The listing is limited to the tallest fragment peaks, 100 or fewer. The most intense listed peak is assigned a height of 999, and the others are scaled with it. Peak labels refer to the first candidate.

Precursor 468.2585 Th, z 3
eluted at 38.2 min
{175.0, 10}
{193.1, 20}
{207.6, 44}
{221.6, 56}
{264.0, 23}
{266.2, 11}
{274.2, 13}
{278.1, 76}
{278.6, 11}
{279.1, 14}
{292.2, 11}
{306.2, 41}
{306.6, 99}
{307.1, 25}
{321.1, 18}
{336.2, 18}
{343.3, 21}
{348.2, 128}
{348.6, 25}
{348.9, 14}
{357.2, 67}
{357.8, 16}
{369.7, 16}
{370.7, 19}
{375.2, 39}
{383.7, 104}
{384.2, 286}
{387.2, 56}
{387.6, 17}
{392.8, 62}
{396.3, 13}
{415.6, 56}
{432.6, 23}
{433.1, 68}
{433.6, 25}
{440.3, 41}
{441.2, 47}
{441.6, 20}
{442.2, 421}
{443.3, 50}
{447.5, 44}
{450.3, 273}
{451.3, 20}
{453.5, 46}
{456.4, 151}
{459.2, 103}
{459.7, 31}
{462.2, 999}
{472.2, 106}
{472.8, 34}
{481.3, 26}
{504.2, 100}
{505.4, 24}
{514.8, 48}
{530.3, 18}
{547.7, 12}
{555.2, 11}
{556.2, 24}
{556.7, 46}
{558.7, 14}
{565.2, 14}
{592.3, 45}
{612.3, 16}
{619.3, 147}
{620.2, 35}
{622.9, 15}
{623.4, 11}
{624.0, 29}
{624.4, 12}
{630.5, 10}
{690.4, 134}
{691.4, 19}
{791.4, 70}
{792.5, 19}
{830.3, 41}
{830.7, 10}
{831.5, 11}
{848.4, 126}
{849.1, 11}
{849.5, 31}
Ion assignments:
| m/z | ion |
|---|---|
| 375.2 | y3 +TVR |
| 504.2 | y4 +E |
| 619.3 | y5 +D |
| 690.4 | y6 +A |
| 791.4 | y7 +T |
| 848.4 | y8 +G |
| 481.3 | y9^2+ +L |
| 442.2 | b1 +[TMTpro]-H |
| 278.1 | b2^2+ +L |
| 306.6 | b3^2+ +G |
| 392.8 | b5^2+ +TA |
| 450.3 | b6^2+ +D |
| 514.8 | b7^2+ +E |
| 472.2 | y9-H2O^2+ |
| 383.7 | b5-H2O^2+ |
| 462.2 | prec-H2O^3+ |
| 443.3 | b1 isotope |
| 505.4 | y4 isotope |
| 620.2 | y5 isotope |
| 691.4 | y6 isotope |
| 792.5 | y7 isotope |
Peptide: [TMTpro]-HLGTADETVR, near certain
Modifications: a TMTpro tag on the N-terminus
Chemical formula: C53[13C]7H100N16[15N]2O20
Theoretical neutral mass: 1401.7537 Da
Mass error: -0.0 ppm
Intensity explained: 59%
Neutral mass: 1401.754 Da
Order not fixed by the main ion series: T8-R10

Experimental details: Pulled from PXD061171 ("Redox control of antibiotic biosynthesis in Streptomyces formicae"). Source species: Streptomyces formicae. Digestion: trypsin. These are CID spectra acquired on Orbitrap Eclipse. Expect fragment mass errors of up to 0.5 m/z.